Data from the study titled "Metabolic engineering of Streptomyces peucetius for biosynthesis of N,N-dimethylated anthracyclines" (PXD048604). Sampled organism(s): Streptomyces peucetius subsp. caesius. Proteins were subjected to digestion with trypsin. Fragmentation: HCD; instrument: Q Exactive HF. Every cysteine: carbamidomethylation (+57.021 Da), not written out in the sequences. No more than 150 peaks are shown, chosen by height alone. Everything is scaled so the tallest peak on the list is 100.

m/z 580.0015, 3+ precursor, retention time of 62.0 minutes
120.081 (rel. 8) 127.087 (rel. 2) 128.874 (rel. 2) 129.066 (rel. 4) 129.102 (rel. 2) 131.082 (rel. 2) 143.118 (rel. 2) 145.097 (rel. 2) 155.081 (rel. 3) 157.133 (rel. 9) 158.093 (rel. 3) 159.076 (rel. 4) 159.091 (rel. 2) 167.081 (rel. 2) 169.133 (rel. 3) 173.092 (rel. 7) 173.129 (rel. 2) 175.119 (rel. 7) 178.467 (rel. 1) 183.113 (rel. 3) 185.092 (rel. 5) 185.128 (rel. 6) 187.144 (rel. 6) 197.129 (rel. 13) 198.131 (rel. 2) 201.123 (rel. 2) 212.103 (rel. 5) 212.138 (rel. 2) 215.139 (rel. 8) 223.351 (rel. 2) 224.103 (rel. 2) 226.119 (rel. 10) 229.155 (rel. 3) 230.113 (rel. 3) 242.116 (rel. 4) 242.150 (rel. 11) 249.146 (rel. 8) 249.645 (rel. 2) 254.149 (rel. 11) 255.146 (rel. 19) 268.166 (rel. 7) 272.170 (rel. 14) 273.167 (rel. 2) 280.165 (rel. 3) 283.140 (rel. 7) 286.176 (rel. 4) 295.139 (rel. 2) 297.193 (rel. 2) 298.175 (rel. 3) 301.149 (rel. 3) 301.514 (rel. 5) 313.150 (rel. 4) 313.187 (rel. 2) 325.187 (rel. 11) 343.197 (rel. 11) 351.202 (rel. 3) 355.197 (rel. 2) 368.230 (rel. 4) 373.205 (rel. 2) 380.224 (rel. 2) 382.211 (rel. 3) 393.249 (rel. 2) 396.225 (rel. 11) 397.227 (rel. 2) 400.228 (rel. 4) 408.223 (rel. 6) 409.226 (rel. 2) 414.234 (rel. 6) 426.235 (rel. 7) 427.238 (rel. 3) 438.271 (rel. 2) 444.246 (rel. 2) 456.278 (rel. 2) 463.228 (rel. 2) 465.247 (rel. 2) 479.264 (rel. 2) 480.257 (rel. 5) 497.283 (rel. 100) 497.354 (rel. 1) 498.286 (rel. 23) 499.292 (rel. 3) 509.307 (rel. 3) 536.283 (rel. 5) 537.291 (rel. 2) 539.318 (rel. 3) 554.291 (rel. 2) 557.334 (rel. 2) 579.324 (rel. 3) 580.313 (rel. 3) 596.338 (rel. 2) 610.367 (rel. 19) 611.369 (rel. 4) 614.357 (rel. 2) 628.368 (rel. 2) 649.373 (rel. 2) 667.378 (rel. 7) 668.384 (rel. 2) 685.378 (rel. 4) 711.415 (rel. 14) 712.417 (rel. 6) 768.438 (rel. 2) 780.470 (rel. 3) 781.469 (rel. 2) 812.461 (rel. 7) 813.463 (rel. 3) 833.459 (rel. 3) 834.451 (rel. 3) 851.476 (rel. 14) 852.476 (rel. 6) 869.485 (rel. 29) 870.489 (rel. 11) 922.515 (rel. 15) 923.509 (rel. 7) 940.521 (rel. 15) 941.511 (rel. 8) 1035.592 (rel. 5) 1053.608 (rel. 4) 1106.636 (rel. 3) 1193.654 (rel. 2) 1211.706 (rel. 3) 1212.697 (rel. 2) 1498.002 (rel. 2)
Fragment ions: 175.119 y1 +R, 272.170 y2 +P, 400.228 y3 +Q, 497.283 y4 +P, 249.146 y4²⁺, 610.367 y5 +L, 711.415 y6 +T, 812.461 y7 +T, 869.485 y8 +G, 940.521 y9 +A, 1053.608 y10 +L, 129.066 b2 +GA, 242.150 b3 +L, 343.197 b4 +T, 414.234 b5 +A, 158.093 y1-NH3, 255.146 y2-NH3, 480.257 y4-NH3, 851.476 y8-H2O, 922.515 y9-H2O, 1035.592 y10-H2O, 1106.636 y11-H2O, 1193.654 y12-H2O, 325.187 b4-H2O, 396.225 b5-H2O, 509.307 b6-H2O, 596.338 b7-H2O, 667.378 b8-H2O, 131.082 int. SA-CO, 145.097 int. TA-CO, 155.081 int. TA-H2O, 157.133 int. AL-CO, 159.076 int. SA, 173.092 int. TA, 173.129 int. LS-CO, 183.113 int. LS-H2O, 185.128 int. AL, 187.144 int. LT-CO, 197.129 int. LT-H2O, 201.123 int. LS, 212.103 int. AGT-H2O, 215.139 int. LT, 226.119 int. PQ, 230.113 int. AGT, 268.166 int. ALT-H2O, 286.176 int. ALT, 313.187 int. ALAG, 373.205 int. TALS, 198.131 int. LT-H2O+i, 249.645 y4²⁺+i, 397.227 b5-H2O+i, 498.286 y4+i, 499.292 y4+2i, 611.369 y5+i, 668.384 b8-H2O+i, 712.417 y6+i, 813.463 y7+i, 852.476 y8-H2O+i, 870.489 y8+i
Best hit: GALTALSALAGTTLPQPR
ID confidence: 0.99
Mods: none | Calculated mass: 1736.9785 Da | Precursor mass error: +2.4 ppm | Explained intensity: 73% | Bond coverage: 14 of 17 | Measured neutral mass: 1736.983 Da